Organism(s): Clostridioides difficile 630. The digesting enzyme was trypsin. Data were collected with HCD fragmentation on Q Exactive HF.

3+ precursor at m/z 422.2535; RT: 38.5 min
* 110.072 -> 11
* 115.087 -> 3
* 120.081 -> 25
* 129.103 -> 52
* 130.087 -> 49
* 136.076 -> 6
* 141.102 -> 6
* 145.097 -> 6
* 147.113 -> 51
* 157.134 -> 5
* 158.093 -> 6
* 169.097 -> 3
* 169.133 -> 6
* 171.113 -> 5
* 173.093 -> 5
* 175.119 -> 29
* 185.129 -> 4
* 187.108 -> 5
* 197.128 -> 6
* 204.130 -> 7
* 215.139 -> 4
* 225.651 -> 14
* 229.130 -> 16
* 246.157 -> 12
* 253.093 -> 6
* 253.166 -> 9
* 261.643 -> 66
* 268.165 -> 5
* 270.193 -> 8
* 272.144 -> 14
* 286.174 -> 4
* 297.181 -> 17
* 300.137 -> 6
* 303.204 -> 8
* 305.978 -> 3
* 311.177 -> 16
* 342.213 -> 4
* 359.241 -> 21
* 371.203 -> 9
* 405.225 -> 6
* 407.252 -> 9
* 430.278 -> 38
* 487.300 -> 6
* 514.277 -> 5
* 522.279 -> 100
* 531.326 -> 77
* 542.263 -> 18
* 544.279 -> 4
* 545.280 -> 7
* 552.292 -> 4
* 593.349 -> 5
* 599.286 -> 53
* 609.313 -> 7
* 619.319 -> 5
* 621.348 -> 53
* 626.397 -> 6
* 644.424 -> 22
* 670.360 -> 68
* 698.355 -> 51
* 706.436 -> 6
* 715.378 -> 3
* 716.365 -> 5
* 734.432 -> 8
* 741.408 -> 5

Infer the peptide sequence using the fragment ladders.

The neutral mass of the precursor (m/z 422.2535, 3+) is 1263.739 Da.

The y series is read from the C-terminus and starts from water plus a proton (19.018):
y1 175.119: +156.101 = R
y2 246.157: +71.038 = A
y3 359.241: +113.084 = L/I
y4 430.278: +71.037 = A
y5 531.326: +101.048 = T
Remainder from the last y ion to MH+: 733.42 = unidentified residues

Starting from a proton (1.007), the b series reads from the N-terminus:
b2 270.193: +269.186 = a gap (could be L/I + R, in either order)
b3 407.252: +137.059 = H
b4 522.279: +115.027 = D
b5 621.348: +99.069 = V
b6 734.432: +113.084 = L/I

That gives (269.186 Da)HDVLTALAR; these steps do not settle the rest. I and L are not distinguished.

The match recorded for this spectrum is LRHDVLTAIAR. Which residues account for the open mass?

The gap of 269.186 is LR, calculated 269.185.
Its calculated mass is 1263.741 Da, and the precursor gives 1263.739.

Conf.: 99%
Assignments:
- 110.072: immonium H
- 145.097: int TA-CO
- 157.134: int AI-CO
- 158.093: y1-NH3
- 173.093: int TA
- 175.119: y1
- 185.129: int AI
- 197.128: int LT-H2O
- 204.130: b3^2
- 215.139: int LT
- 229.130: y2-NH3
- 246.157: y2
- 253.093: int HD
- 253.166: b2-NH3
- 261.643: b4^2
- 268.165: int LTA-H2O
- 270.193: b2
- 286.174: int LTA
- 311.177: b5^2
- 342.213: y3-NH3
- 359.241: y3
- 407.252: b3
- 430.278: y4
- 522.279: b4
- 531.326: y5
- 593.349: a5
- 621.348: b5
- 626.397: y6-H2O
- 706.436: a6
- 734.432: b6